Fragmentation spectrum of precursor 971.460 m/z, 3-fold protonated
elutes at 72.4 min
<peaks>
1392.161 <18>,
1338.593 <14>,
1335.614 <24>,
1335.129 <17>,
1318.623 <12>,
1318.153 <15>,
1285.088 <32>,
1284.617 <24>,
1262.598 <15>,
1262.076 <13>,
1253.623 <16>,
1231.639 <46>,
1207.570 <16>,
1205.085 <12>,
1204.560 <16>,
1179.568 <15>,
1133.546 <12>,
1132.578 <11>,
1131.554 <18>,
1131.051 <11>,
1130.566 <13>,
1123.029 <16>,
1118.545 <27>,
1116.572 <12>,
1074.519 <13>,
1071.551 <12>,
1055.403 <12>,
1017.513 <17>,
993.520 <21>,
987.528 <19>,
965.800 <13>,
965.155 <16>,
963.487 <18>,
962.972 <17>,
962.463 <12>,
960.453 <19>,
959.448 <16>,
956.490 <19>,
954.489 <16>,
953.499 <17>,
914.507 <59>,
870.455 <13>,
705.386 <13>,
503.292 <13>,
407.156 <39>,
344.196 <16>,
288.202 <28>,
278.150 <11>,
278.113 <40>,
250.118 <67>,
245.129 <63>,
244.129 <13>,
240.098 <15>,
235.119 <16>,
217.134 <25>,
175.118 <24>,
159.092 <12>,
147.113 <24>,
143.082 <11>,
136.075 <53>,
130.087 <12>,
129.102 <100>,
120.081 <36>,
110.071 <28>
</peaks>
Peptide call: NYEFM[+15.9949]WNPHLGYILTCPSNLGTGLR
Estimated probability: 0.55
Alternative assignments: NYEFMW[+15.9949]NPHLGYILTCPSNLGTGLR (0.20); NYEFMWNPH[+15.9949]LGYILTCPSNLGTGLR (0.05); NYEFMWNP[+15.9949]HLGYILTCPSNLGTGLR (0.05)
The doubt is over which residue is modified.
Protein: Creatine kinase B-type (Ckb, Q04447); Location: 268-292; Protein's organism: Mus musculus; Observed mass: 2911.358 Da
Labelled peaks (best match): a2 250.118, y9 914.507, immonium Y 136.075, y12 1231.639, b2 278.113, b3 407.156, immonium F 120.081, y2 288.202, immonium H 110.071, y11 1118.545, y1 175.118, y10 1017.513, y22++ 1253.623, y23++ 1318.153, y5 503.292, parent-NH3+++ 965.800, immonium W 159.092

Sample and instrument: Species listed for the study: Homo sapiens and Mus musculus. Sample conditions: strain: C57BL/6; material: cerebellum; genotype: wild type; extract: whole tissue lysate (8 M urea); method: Orbitrap Exploris 480. Enzyme: trypsin. Which fragmentation method? HCD.